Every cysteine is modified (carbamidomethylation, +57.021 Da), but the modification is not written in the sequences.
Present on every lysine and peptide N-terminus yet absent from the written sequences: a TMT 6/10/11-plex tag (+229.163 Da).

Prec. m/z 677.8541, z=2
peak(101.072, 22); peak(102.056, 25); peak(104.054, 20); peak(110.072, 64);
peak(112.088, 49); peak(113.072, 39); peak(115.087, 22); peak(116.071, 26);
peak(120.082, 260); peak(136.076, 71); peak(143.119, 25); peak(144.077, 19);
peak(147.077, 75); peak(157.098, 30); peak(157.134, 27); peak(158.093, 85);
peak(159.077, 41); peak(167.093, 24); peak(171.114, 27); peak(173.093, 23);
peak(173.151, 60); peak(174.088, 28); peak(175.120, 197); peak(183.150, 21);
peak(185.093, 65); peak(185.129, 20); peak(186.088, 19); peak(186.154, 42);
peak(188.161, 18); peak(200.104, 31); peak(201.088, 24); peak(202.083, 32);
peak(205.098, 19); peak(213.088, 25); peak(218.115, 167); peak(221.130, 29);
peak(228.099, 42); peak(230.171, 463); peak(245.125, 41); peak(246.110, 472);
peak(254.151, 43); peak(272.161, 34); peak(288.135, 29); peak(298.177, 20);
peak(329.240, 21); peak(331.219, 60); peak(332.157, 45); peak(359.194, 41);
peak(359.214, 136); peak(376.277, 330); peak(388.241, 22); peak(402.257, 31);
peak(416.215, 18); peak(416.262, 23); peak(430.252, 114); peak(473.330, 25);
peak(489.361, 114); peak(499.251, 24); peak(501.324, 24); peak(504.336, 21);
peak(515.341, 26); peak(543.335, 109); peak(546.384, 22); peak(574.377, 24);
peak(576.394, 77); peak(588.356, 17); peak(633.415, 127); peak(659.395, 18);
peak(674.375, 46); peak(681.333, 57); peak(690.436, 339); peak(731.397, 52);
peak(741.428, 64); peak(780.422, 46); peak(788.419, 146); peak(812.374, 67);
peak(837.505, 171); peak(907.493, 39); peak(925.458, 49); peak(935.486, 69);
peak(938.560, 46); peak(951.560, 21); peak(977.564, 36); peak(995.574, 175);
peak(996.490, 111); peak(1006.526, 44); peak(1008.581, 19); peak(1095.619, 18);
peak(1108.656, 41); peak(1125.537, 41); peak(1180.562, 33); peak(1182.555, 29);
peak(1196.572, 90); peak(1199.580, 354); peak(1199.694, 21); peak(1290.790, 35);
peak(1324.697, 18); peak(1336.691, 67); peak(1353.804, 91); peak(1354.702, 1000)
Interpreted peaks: 175.120 (y1 +R), 681.333 (y7), 812.374 (y8 +M), 925.458 (y9 +L), 996.490 (y10 +A), 359.214 (b1 +E), 430.252 (b2 +A), 543.335 (b3 +L), 674.375 (b4 +M), 731.397 (b5 +G), 788.419 (b6 +G), 935.486 (b7 +F), 1006.526 (b8 +A), 158.093 (y1-NH3), 245.125 (y2-NH3), 332.157 (y3-NH3), 331.219 (a1), 402.257 (a2), 515.341 (a3), 907.493 (a7), 1354.702 (precursor), 228.099 (internal ASS-H2O), 246.110 (internal ASS), 102.056 (imm E), 104.054 (imm M), 112.088 (imm R-NH3), 120.082 (imm F), 230.171 (cleaved tag)
Assignment: EALMGGFASSR
Estimated probability: 0.99
Mods: only the fixed ones
Chemical formula: C55[13C]4H96N15[15N]O18S
Precursor mass error: +1.7 ppm
Explained intensity: 49%
Backbone bonds with an ion: 9 of 10
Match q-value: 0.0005
Protein: 2-hydroxy-3-oxopropionate reductase (H16_B0941, Q0K2P2)
Residues: 206-216
Protein's organism: Cupriavidus necator
Order not shown by the fragments: none

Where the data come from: The sample derives from Cupriavidus necator H16. The study examines how Cupriavidus necator H16 responds to nitrogen limitation, which induces PHA bioplastic production. Cells were grown 48 h in minimal gluconate medium with full or limited ammonium. They were compared by expression proteomics and by TMT-labelled thermal proteome profiling of intact cells across a heat gradient. Sample conditions: strain: H16; material: cells. Proteins were subjected to digestion with trypsin. The instrument in this experiment was Q Exactive. Peaks come from MaxQuant's processed lists, in which most multiply charged fragments are given as 1+.